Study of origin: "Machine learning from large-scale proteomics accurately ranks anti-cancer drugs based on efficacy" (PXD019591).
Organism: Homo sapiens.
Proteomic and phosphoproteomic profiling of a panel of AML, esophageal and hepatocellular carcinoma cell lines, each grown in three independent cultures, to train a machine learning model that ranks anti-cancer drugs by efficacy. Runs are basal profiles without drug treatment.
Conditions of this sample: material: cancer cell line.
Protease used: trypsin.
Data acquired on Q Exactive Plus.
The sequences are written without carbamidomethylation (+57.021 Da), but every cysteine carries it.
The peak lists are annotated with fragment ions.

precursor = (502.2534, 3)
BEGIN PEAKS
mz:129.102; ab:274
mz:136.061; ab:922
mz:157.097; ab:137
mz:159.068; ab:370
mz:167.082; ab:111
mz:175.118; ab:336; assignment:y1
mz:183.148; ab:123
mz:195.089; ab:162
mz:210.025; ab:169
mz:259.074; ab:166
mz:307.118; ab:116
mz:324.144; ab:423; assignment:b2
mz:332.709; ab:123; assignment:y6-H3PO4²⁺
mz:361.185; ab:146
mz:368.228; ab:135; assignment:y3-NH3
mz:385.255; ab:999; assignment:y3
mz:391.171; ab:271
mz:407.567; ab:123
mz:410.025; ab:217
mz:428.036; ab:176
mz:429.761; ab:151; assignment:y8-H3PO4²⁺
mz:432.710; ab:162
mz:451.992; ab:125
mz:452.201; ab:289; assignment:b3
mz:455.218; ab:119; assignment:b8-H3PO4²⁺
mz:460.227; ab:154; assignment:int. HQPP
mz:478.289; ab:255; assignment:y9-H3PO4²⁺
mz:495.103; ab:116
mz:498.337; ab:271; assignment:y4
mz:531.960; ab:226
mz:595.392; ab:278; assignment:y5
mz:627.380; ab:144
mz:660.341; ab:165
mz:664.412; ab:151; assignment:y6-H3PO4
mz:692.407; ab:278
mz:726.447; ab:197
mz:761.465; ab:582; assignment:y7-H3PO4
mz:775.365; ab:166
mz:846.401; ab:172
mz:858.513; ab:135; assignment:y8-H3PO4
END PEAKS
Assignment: WHQPPPS[+79.9663]PLPLR
Confidence: 99%
Formula: C68H102N19O18P | Calculated mass: 1503.7388 Da | Explained intensity: 46% | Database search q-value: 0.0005 | Protein: Male-specific lethal 1 homolog (MSL1, Q68DK7) | Protein's organism: Homo sapiens | Neutral mass: 1503.738 Da | Residues the ladder does not order: W1-H2, P4-S7, P10-L11